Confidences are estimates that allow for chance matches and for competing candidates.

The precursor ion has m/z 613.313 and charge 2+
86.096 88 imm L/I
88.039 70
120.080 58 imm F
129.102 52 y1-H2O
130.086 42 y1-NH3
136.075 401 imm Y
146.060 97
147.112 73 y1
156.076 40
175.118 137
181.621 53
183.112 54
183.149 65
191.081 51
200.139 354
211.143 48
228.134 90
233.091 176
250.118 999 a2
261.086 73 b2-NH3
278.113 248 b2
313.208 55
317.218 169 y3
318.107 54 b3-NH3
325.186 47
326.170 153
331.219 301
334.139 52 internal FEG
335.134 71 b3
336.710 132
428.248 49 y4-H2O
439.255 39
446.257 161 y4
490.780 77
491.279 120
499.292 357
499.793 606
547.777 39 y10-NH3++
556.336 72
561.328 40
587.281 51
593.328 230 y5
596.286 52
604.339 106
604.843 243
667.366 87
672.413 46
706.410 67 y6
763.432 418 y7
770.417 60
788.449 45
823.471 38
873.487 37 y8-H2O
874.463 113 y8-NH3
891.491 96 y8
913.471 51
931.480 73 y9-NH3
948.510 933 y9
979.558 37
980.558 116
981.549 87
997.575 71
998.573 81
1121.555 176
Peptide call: NYGQGLFEGLK - confident
Formula: C56H84N14O17; Monoisotopic mass: 1224.6139 Da; Explained intensity: 50%; Bonds covered: 8 of 10; Neutral mass: 1224.611 Da; Order taken from the database: N1-Y2, G9-L10

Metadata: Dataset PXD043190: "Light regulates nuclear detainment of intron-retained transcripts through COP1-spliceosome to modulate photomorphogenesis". Origin (species): Arabidopsis thaliana. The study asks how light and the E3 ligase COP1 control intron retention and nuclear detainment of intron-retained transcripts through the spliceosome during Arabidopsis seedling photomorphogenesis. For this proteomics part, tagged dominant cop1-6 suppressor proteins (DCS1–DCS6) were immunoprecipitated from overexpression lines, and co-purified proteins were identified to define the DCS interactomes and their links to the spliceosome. The sample: genotype: DCS2 overexpression (YFP tag); treatment: immunoprecipitation bait DCS2 (YFP tag). The proteins underwent trypsin digestion. Mass spectrometer Orbitrap Fusion, fragmentation HCD.